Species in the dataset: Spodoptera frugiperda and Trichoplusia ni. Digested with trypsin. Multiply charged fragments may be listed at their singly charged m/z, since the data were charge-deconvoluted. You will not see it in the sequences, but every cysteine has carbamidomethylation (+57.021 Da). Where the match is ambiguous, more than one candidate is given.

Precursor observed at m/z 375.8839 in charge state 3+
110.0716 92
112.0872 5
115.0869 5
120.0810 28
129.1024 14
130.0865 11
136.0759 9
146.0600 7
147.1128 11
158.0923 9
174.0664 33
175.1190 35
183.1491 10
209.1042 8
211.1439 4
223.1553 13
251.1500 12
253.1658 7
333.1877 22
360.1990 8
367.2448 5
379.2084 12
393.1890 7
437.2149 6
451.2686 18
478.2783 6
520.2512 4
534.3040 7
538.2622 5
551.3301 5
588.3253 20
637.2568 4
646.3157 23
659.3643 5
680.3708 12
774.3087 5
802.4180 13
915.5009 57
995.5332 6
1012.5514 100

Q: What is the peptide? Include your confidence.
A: LPLRPTDSAR
P(correct): 99%

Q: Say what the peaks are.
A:
112.0872  Imm-R-NH3
158.0923  y1-NH3
175.1190  y1
183.1491  a2
211.1439  b2
333.1877  y3
367.2448  int. PLR
646.3157  y6
680.3708  int. PLRPTD
802.4180  y7
915.5009  y8
995.5332  y9-NH3
1012.5514  y9

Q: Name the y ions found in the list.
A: y1, y3, y6, y7, y8 and y9.

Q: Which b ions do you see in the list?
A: b2.